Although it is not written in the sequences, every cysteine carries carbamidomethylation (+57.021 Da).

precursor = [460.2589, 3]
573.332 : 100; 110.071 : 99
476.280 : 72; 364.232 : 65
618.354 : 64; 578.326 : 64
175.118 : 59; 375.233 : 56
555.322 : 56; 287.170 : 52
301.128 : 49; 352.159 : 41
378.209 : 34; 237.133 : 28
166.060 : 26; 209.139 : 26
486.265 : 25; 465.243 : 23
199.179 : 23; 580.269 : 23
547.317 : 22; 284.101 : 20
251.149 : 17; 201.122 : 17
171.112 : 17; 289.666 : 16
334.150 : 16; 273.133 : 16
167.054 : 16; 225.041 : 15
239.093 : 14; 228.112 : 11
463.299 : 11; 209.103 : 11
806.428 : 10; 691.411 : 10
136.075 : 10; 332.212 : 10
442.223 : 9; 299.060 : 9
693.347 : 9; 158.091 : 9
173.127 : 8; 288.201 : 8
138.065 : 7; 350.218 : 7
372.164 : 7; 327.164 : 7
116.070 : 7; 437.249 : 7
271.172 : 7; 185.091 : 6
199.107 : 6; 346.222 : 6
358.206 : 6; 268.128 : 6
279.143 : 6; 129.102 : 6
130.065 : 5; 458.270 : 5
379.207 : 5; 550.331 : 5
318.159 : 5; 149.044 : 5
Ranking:
* IIHVDIDPTSIR (0.99)
PTMs: none
Share of listed intensity explained: 66%
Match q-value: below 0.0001
Protein: Acetolactate synthase (ilvI, A0A0K2G8J7)
Residues: 297-308
Protein's organism: Nitrospira moscoviensis
Precursor neutral mass: 1377.755 Da
Order taken from the database: I1-H3
Matched peaks: 573.332 is y5; 110.071 is Imm-H; 476.280 is y4; 364.232 is b3; 578.326 is b5; 175.118 is y1; 375.233 is y3; 555.322 is y5-H2O; 287.170 is y5^2; 352.159 is int. HVD; 237.133 is int. HV; 209.139 is int. HV-CO; 465.243 is int. IHVD; 199.179 is a2; 251.149 is int. IH; 201.122 is int. SI; 171.112 is int. PT-CO; 289.666 is b5^2; 463.299 is b4; 806.428 is b7; 691.411 is b6; 158.091 is y1-NH3; 173.127 is int. SI-CO; 288.201 is y2; 350.218 is int. IHV; 271.172 is y2-NH3; 199.107 is int. PT; 346.222 is b3-H2O; 358.206 is y3-NH3; 458.270 is y4-H2O; 550.331 is a5

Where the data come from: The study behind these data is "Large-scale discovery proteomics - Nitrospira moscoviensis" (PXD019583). Sample source (organism): Nitrospira moscoviensis. Sample conditions: run type: fraction series; strain: M-1; genome: NZ_CP011801.1; material: cells; medium: NOB mineral salts medium with nitrite; setting: membrane bioreactor, steady state; extract: soluble protein fraction, high pH reversed-phase fractionated; fraction: high pH fraction 6. The digestion used trypsin. The instrument was Q Exactive.